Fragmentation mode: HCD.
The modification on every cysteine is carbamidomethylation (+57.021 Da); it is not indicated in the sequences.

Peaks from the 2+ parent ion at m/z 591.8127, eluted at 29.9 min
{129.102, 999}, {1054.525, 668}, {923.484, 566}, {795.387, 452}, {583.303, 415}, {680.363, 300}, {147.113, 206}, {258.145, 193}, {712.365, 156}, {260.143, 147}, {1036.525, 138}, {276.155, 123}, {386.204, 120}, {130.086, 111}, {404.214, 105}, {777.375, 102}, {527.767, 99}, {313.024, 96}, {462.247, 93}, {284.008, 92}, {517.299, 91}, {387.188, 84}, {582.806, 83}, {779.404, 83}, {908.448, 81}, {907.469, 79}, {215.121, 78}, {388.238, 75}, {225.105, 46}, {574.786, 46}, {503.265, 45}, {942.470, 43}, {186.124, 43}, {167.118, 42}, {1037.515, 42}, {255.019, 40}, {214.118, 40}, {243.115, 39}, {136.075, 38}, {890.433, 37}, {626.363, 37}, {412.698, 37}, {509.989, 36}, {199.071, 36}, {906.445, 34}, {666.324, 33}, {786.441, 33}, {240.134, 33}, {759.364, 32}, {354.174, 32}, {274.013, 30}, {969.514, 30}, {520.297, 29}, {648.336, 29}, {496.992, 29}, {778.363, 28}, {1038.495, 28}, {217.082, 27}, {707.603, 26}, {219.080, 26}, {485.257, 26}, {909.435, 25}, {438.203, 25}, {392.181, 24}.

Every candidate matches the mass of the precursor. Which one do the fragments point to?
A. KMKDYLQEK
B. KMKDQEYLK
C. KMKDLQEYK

Answer A: KMKDYLQEK. Matched b and y ions stand at 17 for A, 11 for B and 11 for C.

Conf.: 0.99
Peaks accounted for: y1-H2O = 129.102, y1-NH3 = 130.086, immonium Y = 136.075, y1 = 147.113, b2-NH3 = 243.115, y2-H2O = 258.145, b2 = 260.143, y2 = 276.155, y3-H2O = 386.204, y3-NH3 = 387.188, b3 = 388.238, DYL internal = 392.181, y3 = 404.214, y7^2 = 462.247, b4-H2O = 485.257, b4 = 503.265, y4 = 517.299, y8^2 = 527.767, precursor-H2O^2 = 582.806, precursor-NH3^2 = 583.303, b5 = 666.324, y5 = 680.363, y6-H2O = 777.375, y6-NH3 = 778.363, b6 = 779.404, y6 = 795.387, b7-NH3 = 890.433, b7 = 907.469, y7 = 923.484, b8 = 1036.525, y8 = 1054.525